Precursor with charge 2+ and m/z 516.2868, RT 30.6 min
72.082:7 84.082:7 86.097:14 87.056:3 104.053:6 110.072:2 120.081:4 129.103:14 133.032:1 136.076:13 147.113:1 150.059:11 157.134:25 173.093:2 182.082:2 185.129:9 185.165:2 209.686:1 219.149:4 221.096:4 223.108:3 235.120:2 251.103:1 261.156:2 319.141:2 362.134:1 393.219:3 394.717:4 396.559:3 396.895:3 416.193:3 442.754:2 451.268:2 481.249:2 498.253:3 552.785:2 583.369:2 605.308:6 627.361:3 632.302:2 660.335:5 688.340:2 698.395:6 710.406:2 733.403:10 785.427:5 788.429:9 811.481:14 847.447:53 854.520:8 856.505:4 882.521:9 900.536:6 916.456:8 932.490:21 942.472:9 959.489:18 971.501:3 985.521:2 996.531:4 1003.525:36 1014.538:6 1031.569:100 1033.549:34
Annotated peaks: y1 = 150.059; y2 = 221.096; y5 = 605.308; y6 = 733.403; y7 = 847.447; b2 = 185.129; b5 = 583.369; b7 = 811.481; b8 = 882.521; a2 = 157.134; a8 = 854.520; precursor = 1031.569; imm(V) = 72.082; imm(K-NH3) = 84.082; imm(L/I) = 86.097; imm(N) = 87.056; imm(M) = 104.053
ID: ALNKRVEAM (confident)
Molecular formula: C43H78N14O13S | Calculated monoisotopic mass: 1030.5593 Da | Backbone bonds with an ion: 6 of 8 | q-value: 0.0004 | Source protein: FGFR1 oncogene partner 2 (FGFR1OP2, Q9NVK5) | Position in protein: 35-43 | Neutral mass: 1030.559 Da | Residues whose order the peaks leave open: A1-L2, V6-E7

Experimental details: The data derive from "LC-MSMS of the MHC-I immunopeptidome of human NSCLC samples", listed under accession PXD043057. Species: Homo sapiens. Recorded for this sample: material: lung tumor tissue; clinical group: non-small cell lung carcinoma; extract: MHC class I immunoprecipitation (W6/32), eluted peptides. Keep in mind that nobody digested this sample with a protease before measuring it. Mass spectrometer: orbitrap.